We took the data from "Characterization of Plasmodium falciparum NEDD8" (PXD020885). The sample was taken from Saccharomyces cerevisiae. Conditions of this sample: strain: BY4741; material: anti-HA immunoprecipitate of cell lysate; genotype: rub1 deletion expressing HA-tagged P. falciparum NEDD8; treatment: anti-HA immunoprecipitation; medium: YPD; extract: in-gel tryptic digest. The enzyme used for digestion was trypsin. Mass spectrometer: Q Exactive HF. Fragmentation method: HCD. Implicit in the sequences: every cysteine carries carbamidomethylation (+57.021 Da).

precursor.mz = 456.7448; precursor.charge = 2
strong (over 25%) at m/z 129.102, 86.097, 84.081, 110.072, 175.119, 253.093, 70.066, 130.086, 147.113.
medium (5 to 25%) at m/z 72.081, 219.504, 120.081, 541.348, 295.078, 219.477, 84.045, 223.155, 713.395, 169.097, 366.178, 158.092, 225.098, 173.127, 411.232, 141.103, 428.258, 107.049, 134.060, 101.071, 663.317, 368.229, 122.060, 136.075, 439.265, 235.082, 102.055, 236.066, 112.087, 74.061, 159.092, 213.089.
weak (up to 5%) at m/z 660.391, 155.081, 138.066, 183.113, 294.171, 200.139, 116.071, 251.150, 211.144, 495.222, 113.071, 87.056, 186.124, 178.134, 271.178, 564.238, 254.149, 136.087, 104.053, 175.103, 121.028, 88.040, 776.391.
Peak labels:
mz,ion
129.10,y1-18
86.10,Imm-L/I
84.08,Imm-K-17
110.07,Imm-H
253.09,b2
130.09,y1-17
147.11,y1
84.05,Imm-E-18
366.18,b3
225.10,a2
235.08,b2-18
102.06,Imm-E
660.39,y6
495.22,b4
564.24,b5-18
88.04,a1
Sequences that fit:
1) DHIESAIK | strong, 95%
Modified residues: none
Molecular formula: C39H65N11O14
Monoisotopic mass: 911.4712 Da
Explained intensity: 49%
Measured neutral mass: 911.475 Da
Stretches of unproven order: D1-H2, S5-I7